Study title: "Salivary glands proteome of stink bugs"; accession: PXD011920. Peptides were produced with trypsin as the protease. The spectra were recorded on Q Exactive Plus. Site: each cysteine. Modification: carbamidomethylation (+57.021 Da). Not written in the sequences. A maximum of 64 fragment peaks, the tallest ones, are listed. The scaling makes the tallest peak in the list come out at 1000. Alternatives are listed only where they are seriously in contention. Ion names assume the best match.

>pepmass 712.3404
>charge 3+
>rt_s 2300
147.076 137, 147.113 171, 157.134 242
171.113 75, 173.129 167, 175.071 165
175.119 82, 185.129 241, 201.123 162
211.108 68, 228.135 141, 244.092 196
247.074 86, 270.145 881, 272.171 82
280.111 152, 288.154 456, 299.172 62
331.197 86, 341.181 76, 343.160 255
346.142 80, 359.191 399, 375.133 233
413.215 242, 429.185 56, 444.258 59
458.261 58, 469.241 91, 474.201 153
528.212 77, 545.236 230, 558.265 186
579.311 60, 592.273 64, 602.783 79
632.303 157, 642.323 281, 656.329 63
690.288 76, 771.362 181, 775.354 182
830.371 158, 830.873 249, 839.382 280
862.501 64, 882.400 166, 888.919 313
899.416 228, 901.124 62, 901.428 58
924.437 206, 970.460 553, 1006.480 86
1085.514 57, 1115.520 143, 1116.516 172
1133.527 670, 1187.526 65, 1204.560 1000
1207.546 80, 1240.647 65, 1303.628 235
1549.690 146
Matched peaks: y1 +K 147.11 | y3 +HE 413.22 | y5 +TQ 642.32 | y6 +E 771.36 | y7 +Q 899.42 | y8 +A 970.46 | y9 +Y 1133.53 | y10 +A 1204.56 | y10^2 602.78 | y11 +V 1303.63 | y13 +DM 1549.69 | y13^2 775.35 | y14^2 +Q 839.38 | y15^2 +V 888.92 | y16^2 +A 924.44 | b2 +SS 175.07 | b3 +L 288.15 | b4 +A 359.19 | b5 +V 458.26 | y7-NH3 882.40 | y9-H2O 1115.52 | y9-H2O^2 558.27 | y10-NH3 1187.53 | y14-H2O^2 830.37 | y14-NH3^2 830.87 | b3-H2O 270.15 | b4-H2O 341.18 | a2 147.08 | a4 331.20 | internal LA-CO 157.13 | internal AV 171.11 | internal SL-CO 173.13 | internal LA 185.13 | internal SL 201.12 | internal VQ 228.14 | internal QD 244.09 | internal DM 247.07 | internal AVQ 299.17 | internal VQD 343.16 | internal DMV 346.14 | internal QDM 375.13 | internal VQDM 474.20 | y9-H2O 13C 1116.52
Putative peptide: SSLAVQDMVAYAQETQHEK
Probability correct: 0.99
Mass error: -0.3 ppm | Bond coverage: 14 of 18